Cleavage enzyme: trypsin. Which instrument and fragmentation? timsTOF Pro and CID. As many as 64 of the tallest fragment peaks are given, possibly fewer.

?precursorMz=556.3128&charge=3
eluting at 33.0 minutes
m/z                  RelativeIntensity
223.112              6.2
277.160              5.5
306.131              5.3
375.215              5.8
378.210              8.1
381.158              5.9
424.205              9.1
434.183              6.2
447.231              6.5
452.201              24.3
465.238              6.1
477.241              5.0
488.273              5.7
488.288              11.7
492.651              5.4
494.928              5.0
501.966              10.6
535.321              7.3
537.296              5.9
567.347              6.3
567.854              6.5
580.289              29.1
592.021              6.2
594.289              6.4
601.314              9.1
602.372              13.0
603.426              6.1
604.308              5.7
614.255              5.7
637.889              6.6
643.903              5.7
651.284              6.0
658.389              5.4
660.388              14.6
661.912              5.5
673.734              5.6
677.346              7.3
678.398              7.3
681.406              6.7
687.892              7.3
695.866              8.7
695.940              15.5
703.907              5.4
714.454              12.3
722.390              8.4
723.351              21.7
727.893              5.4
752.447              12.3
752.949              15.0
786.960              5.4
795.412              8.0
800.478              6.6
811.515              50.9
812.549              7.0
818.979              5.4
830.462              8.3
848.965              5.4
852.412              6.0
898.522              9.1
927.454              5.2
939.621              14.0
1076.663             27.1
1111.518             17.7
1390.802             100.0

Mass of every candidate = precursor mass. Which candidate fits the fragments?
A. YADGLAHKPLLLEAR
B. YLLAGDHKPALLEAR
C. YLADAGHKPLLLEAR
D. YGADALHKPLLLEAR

Option C. Counting the matched b and y ions gives 6 for A, 3 for B, 9 for C and 6 for D.

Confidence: 99%
Peak labels: 1390.802 y13, 811.515 y7, 1076.663 y9, 752.949 y14^2 M+1, 660.388 y12^2, 939.621 y8, 752.447 y14^2, 714.454 y6, 488.288 y4, 501.966 y14^3, 567.854 y10^2 M+1, 567.347 y10^2, 381.158 internal DAGH, 277.160 b2, 477.241 b9^2